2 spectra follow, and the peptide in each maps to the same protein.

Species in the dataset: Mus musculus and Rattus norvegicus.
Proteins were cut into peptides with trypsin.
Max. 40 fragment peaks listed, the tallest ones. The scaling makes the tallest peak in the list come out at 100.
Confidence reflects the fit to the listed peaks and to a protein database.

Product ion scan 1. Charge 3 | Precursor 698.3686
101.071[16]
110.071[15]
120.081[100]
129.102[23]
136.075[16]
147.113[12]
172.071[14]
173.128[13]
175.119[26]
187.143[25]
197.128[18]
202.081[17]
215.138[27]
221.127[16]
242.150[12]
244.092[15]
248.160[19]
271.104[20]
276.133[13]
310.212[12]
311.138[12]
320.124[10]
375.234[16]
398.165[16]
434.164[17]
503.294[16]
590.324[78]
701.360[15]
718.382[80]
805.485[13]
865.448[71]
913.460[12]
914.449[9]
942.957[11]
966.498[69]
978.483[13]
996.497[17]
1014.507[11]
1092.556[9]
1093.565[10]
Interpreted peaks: {"175.119": "y1", "375.234": "y3", "503.294": "y4", "590.324": "y5", "718.382": "y6", "865.448": "y7", "966.498": "y8", "215.138": "b2", "913.460": "b8", "1014.507": "b9", "701.360": "y6-NH3", "197.128": "b2-H2O", "310.212": "b3-H2O", "996.497": "b9-H2O", "187.143": "a2", "242.150": "int(LQ)", "244.092": "int(QD)", "276.133": "int(FQ)", "101.071": "immonium Q", "120.081": "immonium F", "914.449": "b8 M+1"}
Likeliest peptide: LTLQDQVDTLTFQSQSLR (high, 99%)

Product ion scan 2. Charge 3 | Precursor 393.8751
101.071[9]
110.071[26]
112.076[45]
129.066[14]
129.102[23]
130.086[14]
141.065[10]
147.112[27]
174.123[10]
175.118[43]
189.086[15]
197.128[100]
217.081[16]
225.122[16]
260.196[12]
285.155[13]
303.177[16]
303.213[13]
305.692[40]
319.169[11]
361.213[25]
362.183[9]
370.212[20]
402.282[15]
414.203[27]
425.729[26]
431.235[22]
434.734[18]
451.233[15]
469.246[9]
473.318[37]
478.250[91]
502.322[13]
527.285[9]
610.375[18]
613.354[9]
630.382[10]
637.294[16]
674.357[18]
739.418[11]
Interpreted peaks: {"175.118": "y1", "303.213": "y2", "402.282": "y3", "473.318": "y4", "610.375": "y5", "305.692": "y5 2+", "739.418": "y6", "370.212": "y6 2+", "434.734": "y7 2+", "478.250": "y8 2+", "319.169": "y8 3+", "225.122": "b2", "425.729": "y7-H2O 2+", "469.246": "y8-H2O 2+", "197.128": "a2", "189.086": "int(SE-CO)", "217.081": "int(SE)", "101.071": "immonium Q", "110.071": "immonium H"}
Likeliest peptide: [Gln->pyro-Glu]-QLSEEHAVKR (high, 99%)

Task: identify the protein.
Microtubule-associated tumor suppressor candidate 2 homolog (Mtus2, Q3UHD3, Mus musculus).

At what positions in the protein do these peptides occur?
QLSEEHAVKR (107-116), LTLQDQVDTLTFQSQSLR (1174-1191).

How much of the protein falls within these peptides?
The covered part amounts to 28 of 1353 residues (2%).